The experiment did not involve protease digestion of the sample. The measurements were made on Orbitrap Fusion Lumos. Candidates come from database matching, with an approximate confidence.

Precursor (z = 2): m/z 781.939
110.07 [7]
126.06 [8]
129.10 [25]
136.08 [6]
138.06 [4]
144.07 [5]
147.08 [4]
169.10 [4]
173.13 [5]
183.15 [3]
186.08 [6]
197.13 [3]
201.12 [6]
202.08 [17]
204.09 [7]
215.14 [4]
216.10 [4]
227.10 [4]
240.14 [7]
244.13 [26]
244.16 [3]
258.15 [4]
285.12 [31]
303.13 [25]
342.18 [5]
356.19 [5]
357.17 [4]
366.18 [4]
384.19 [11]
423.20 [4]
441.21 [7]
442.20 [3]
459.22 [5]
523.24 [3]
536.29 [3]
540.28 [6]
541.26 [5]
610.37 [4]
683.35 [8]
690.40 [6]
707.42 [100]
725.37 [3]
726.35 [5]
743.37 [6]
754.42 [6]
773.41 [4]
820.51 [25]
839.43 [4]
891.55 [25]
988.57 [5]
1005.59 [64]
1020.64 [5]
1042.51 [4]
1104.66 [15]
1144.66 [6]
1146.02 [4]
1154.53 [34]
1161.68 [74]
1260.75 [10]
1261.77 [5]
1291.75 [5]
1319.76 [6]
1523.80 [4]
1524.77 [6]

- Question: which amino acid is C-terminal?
  Q, that is, glutamine.

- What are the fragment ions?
  147.08 y1, 244.13 y2, 610.37 y5, 707.42 y6, 820.51 y7, 891.55 y8, 1005.59 y9, 1104.66 y10, 1161.68 y11, 1260.75 y12, 202.08 b2, 303.13 b3, 459.22 b5, 743.37 b8, 227.10 y2-NH3, 690.40 y6-NH3, 1144.66 y11-NH3, 285.12 b3-H2O, 384.19 b4-H2O, 442.20 b5-NH3, 540.28 b6-H2O, 541.26 b6-NH3, 726.35 b8-NH3, 839.43 b9-NH3, 173.13 internal-TV-CO, 201.12 internal-TV, 216.10 internal-NT, 240.14 internal-TVG-H2O, 258.15 internal-TVG, 342.18 internal-GVNA

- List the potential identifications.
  {"SNTVGVNAIPRPLPQ": "99%"}